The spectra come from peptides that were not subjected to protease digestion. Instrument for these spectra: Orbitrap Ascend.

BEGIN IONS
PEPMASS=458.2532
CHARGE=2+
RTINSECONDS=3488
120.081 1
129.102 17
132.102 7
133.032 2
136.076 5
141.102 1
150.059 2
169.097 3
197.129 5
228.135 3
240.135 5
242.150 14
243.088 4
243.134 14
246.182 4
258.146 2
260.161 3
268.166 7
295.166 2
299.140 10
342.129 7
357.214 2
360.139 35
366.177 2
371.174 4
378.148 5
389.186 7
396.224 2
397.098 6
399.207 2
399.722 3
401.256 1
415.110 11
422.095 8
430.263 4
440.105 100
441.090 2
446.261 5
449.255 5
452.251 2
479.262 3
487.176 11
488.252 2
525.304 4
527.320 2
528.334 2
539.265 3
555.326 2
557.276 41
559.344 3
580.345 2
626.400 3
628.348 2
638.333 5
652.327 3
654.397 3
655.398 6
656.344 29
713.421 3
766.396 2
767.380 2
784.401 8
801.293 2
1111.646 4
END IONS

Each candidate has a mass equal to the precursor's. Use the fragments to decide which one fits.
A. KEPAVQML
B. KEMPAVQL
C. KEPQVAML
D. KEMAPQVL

B (KEMPAVQL).

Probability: 99%
Assigned peaks: 132.102 is y1 | 240.135 is b2-H2O | 242.150 is y2-H2O | 243.134 is y2-NH3 | 258.146 is b2 | 260.161 is y2 | 268.166 is internal PAV | 371.174 is b3-H2O | 389.186 is b3 | 396.224 is internal PAVQ | 399.207 is internal MPAV | 430.263 is y4 | 527.320 is y5 | 539.265 is b5-H2O | 557.276 is b5 | 628.348 is a6 | 638.333 is b6-H2O | 656.344 is b6 | 766.396 is b7-H2O | 767.380 is b7-NH3 | 784.401 is b7